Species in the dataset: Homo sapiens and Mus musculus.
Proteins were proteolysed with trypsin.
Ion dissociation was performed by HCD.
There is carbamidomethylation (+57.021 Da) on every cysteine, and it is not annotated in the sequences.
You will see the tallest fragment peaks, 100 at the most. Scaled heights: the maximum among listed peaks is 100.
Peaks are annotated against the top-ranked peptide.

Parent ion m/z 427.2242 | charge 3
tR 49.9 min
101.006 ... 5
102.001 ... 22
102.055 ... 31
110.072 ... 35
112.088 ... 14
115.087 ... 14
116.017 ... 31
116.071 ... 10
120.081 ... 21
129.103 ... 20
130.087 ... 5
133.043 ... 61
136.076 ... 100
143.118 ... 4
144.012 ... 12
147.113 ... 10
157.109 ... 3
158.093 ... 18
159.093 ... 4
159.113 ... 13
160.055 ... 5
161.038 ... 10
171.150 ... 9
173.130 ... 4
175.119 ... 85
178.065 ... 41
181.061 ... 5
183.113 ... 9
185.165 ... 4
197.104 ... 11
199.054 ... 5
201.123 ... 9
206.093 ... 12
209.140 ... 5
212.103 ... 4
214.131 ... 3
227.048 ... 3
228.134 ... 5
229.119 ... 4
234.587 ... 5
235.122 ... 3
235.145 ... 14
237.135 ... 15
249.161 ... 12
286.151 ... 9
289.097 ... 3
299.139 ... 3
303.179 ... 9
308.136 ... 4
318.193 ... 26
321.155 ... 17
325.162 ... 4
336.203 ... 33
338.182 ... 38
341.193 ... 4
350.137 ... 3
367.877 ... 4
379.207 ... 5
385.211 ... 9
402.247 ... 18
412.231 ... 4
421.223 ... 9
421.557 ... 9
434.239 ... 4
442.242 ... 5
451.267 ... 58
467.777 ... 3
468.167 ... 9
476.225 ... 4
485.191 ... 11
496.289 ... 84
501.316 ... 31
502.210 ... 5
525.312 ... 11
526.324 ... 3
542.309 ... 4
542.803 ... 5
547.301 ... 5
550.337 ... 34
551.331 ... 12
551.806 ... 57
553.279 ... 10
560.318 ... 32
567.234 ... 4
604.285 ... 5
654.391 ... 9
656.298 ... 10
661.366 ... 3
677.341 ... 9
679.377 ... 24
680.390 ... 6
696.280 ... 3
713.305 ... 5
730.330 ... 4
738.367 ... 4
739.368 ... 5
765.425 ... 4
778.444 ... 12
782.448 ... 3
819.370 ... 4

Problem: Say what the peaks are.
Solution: 175.119: y1; 338.182: y2; 451.267: y3; 550.337: y4; 679.377: y5; 778.444: y6; 467.777: y7++; 496.289: y8++; 560.318: y9++; 289.097: b2; 730.330: b6; 553.279: b9++; 157.109: y1-H2O; 158.093: y1-NH3; 321.155: y2-NH3; 434.239: y3-NH3; 661.366: y5-H2O; 551.806: y9-NH3++; 485.191: b4-NH3; 713.305: b6-NH3; 133.043: a1; 421.223: precursor-H2O+++; 201.123: internal VE-CO; 214.131: internal GR; 229.119: internal VE; 442.242: internal GRVE; 102.055: imm E; 112.088: imm R-NH3; 136.076: imm Y; 421.557: precursor-H2O+++ 13C

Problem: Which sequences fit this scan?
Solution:
1. CQGRVEVLYR (confident, 99%)

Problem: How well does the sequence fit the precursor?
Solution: Referenced to the computed m/z of 427.2240, the error is +0.4 ppm.

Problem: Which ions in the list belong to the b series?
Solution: b2, b6 and b9.